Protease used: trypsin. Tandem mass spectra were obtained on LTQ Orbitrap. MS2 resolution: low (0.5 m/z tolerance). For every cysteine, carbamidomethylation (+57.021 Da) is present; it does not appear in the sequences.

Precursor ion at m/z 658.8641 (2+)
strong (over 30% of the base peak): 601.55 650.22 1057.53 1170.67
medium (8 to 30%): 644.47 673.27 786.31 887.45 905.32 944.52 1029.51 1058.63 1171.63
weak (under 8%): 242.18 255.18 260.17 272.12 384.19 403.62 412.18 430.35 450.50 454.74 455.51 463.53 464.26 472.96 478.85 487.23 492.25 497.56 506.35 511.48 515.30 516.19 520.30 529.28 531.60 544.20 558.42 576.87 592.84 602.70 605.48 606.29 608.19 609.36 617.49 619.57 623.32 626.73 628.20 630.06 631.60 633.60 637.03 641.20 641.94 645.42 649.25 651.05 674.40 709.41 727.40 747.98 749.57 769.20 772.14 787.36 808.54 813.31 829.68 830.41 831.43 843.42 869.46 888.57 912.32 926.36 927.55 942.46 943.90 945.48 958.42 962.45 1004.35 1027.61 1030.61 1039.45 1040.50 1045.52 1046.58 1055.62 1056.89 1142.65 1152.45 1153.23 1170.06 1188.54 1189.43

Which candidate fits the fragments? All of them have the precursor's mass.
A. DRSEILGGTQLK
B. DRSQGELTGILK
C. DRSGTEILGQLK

Best fit: B
How many b and y ions match? 9 for A, 19 for B and 9 for C.

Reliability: 99%
Identified fragments: 260.17 is y2 | 430.35 is y4 | 644.47 is y6 | 830.41 is y8 | 1045.52 is y10 | 601.55 is y11²⁺ | 272.12 is b2 | 487.23 is b4 | 673.27 is b6 | 786.31 is b7 | 887.45 is b8 | 944.52 is b9 | 1057.53 is b10 | 1170.67 is b11 | 242.18 is y2-H2O | 255.18 is b2-NH3 | 869.46 is b8-H2O | 1040.50 is b10-NH3 | 1029.51 is a10 | 1142.65 is a11 | 650.22 is parent-H2O²⁺ | 645.42 is y6 13C | 674.40 is b6 13C | 787.36 is b7 13C | 831.43 is y8 13C | 888.57 is b8 13C | 945.48 is b9 13C | 1046.58 is y10 13C | 1058.63 is b10 13C | 1171.63 is b11 13C